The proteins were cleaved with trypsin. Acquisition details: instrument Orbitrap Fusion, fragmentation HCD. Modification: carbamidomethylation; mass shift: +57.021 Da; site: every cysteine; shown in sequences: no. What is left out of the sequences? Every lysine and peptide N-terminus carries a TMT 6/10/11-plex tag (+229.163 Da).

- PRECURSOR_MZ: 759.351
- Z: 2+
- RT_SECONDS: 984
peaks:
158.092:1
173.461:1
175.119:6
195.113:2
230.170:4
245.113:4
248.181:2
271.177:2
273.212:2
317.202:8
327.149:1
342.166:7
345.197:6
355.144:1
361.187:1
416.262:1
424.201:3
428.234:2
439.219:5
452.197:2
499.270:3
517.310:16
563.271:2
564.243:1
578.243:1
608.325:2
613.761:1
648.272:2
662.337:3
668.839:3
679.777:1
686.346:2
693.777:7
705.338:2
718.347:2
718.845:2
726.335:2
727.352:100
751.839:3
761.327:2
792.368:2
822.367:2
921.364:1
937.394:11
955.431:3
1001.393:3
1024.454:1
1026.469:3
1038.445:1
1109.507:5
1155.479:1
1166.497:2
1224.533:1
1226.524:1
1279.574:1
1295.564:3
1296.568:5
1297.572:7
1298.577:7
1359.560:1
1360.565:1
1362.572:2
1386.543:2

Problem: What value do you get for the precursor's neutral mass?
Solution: 1516.687 Da, from (m/z − 1.00728) × 2.

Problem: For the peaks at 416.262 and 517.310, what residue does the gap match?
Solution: The observed gap, 101.048, agrees with the residue mass of threonine (T), 101.048.

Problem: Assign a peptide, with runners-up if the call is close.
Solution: DM[+15.9949]AYCDTQLR (0.99)

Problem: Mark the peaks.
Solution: 158.09 y1-17 | 175.12 y1 | 230.17 intact tag | 271.18 y2-17 | 317.20 a1 | 345.20 b1 | 416.26 y3 | 428.23 b2-64 | 499.27 b3-64 | 517.31 y4 | 563.27 b3 | 662.34 b4-64 | 726.34 b4 | 727.35 precursor-64^2 | 792.37 y6 | 822.37 b5-64 | 937.39 b6-64 | 955.43 y7 | 1001.39 b6 | 1026.47 y8 | 1038.45 b7-64 | 1109.51 y9-64 | 1166.50 b8-64

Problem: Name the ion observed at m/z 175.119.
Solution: m/z 175.119 represents y1, namely the last residue (R), charge 1+.

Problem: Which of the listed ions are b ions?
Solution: b1, b3, b4 and b6.

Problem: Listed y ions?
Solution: y1, y3, y4, y6, y7 and y8.